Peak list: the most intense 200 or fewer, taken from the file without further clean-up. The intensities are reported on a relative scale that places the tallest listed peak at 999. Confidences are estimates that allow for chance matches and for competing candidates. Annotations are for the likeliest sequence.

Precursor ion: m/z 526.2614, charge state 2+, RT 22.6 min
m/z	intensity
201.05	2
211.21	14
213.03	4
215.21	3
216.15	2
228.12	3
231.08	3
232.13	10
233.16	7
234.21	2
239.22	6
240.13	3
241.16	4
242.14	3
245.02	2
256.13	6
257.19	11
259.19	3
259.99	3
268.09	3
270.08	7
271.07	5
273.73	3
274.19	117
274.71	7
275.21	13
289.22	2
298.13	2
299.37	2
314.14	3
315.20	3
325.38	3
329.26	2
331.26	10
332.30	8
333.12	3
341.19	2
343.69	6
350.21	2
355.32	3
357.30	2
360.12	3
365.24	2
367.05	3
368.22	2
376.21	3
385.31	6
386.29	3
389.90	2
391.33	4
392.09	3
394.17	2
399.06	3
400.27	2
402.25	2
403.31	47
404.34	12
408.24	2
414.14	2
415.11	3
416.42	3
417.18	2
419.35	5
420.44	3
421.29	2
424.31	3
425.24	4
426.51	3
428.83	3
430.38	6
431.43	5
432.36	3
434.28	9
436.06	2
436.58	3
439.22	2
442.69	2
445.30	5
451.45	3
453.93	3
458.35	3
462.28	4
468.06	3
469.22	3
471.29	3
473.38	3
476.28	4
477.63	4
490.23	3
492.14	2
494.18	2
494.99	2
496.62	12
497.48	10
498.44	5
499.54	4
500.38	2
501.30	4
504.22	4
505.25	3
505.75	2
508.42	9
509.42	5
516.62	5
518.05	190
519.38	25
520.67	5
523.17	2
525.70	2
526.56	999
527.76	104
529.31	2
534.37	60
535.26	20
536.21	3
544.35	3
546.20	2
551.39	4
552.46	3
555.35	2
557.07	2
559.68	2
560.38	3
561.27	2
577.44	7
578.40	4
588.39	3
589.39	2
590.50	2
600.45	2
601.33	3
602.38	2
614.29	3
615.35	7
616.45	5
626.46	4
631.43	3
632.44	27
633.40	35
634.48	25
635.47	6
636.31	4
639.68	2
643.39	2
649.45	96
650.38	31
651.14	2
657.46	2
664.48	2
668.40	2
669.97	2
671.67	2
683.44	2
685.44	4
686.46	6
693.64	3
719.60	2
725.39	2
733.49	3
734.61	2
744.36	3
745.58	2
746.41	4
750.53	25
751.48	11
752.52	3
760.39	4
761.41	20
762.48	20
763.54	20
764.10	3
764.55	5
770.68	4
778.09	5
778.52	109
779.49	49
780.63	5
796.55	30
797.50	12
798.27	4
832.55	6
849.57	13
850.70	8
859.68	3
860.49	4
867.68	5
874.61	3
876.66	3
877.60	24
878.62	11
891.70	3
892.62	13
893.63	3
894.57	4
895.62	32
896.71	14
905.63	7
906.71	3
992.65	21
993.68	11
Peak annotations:
y2 274.19
y3 403.31
y5 633.40
y6 796.55
y7 895.62
b3 419.35
b4 534.37
b5 649.45
b6 778.52
b7 877.60
y3-H2O 385.31
y5-H2O 615.35
b2-NH3 239.22
b5-NH3 632.44
b6-NH3 761.41
a3 391.33
a6 750.53
y3 M+1 404.34
b4 M+1 535.26
b5 M+1 650.38
y6 M+1 797.50
b7 M+1 878.62
y7 M+1 896.71
Ranking:
* RVYDDEVR: very strong, 99%
Modifications: none
Formula: C44H70N14O16
Share of listed intensity explained: 26%
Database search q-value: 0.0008
Measured neutral mass: 1050.508 Da

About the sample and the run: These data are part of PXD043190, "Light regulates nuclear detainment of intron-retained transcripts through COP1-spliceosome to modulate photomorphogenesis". Sample species: Arabidopsis thaliana. The sample: genotype: DCS4 overexpression (Flag tag); treatment: immunoprecipitation bait DCS4 (Flag tag). Enzyme used for proteolysis: trypsin. The spectra come from Orbitrap Fusion, and fragmentation was by HCD. Fragment m/z values are accurate only to about 0.5.